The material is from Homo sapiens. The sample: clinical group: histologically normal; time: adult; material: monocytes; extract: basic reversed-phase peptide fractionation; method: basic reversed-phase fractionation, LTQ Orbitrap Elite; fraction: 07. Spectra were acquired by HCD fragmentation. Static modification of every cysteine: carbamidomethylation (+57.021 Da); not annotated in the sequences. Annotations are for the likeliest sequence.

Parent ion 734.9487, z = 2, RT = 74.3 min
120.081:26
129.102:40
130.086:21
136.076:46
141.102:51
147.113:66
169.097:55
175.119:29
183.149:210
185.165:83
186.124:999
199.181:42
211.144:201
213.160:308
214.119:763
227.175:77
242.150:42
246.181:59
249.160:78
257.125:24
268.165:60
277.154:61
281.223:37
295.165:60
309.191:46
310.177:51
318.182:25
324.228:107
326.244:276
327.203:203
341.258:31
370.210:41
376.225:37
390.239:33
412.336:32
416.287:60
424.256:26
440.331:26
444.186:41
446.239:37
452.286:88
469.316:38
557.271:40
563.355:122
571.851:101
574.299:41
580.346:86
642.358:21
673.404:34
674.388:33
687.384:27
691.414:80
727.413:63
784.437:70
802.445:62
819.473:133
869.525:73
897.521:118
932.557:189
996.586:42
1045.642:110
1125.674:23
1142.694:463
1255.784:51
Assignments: F immonium = 120.081, y1-H2O = 129.102, y1-NH3 = 130.086, y1 = 147.113, int LP-CO = 183.149, int VL-CO = 185.165, a2 = 186.124, int LL-CO = 199.181, int LP = 211.144, int VL = 213.160, b2 = 214.119, int LL = 227.175, int LQ = 242.150, y2 = 246.181, int QQ = 257.125, b3-H2O = 309.191, b3-NH3 = 310.177, int FGL = 318.182, int LPL = 324.228, b3 = 327.203, int LQQ = 370.210, y4 = 416.287, b4 = 424.256, int QFGL = 446.239, int PLLQ = 452.286, y5 = 563.355, y10++ = 571.851, int PLLQQ = 580.346, y6-NH3 = 674.388, y6 = 691.414, int PLLQQF = 727.413, y7-NH3 = 802.445, y7 = 819.473, y8 = 932.557, y9 = 1045.642, y10-NH3 = 1125.674, y10 = 1142.694, y11 = 1255.784
Proposed peptide: NVLPLLQQFGLVK
Estimated confidence: 0.99
Could also be: n/a
Theoretical neutral mass: 1467.8813 Da; Precursor error: +1.0 ppm; Intensity explained: 78%; Bond coverage: 10 of 12; From protein: Glycogenin-1 (GYG1, P46976); Organism: Homo sapiens; Precursor neutral mass: 1467.883 Da